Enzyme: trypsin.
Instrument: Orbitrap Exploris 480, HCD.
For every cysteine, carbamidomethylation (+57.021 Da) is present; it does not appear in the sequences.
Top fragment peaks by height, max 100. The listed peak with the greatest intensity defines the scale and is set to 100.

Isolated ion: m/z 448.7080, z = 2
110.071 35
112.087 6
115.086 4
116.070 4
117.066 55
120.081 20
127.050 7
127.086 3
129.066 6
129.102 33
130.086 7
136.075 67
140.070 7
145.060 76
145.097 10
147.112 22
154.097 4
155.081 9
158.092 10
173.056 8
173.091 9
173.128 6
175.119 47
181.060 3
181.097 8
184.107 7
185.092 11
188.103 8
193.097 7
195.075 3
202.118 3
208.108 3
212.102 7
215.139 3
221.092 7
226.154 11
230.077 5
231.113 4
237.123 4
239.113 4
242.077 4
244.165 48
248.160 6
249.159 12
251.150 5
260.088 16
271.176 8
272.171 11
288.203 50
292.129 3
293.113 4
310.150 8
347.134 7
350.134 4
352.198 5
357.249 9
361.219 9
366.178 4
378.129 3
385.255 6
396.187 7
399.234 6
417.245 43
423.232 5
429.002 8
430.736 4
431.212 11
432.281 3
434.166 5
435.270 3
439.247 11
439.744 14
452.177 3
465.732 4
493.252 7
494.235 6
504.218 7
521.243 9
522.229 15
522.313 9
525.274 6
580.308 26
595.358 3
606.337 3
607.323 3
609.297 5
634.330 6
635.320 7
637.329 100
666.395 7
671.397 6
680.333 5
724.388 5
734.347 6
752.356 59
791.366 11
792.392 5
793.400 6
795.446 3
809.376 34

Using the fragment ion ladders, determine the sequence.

At charge 2+, a precursor m/z of 448.7080 gives a neutral mass of 895.401 Da.

y ladder, read from the C-terminal end, beginning with water plus a proton (19.018):
y1 175.119: +156.101 = R
y2 288.203: +113.084 = L/I
y3 417.245: +129.042 = E
y4 580.308: +163.063 = Y
y5 637.329: +57.021 = G
y6 752.356: +115.027 = D
y7 809.376: +57.020 = G
Subtract the last y ion from the whole peptide (MH+): 87.03 = S

b series, reading in from the N-terminus, initial value a proton (1.007):
b2 145.060: +144.053 = possibly G + S (order not shown)
b3 260.088: +115.028 = D

Match = SGDGYEIR, mass (calc.) = 895.404 Da. The ladders do not distinguish L from I.

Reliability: 99%
Peak assignments:
175.119  y1
288.203  y2
417.245  y3
580.308  y4
637.329  y5
752.356  y6
809.376  y7
145.060  b2
260.088  b3
158.092  y1-NH3
271.176  y2-NH3
399.234  y3-H2O
734.347  y6-H2O
791.366  y7-H2O
396.187  y7-H2O(2+)
127.050  b2-H2O
242.077  b3-H2O
117.066  a2
173.056  int. GD
193.097  int. GY-CO
221.092  int. GY
230.077  int. GDG
293.113  int. YE
350.134  int. GYE
112.087  imm R-NH3
136.075  imm Y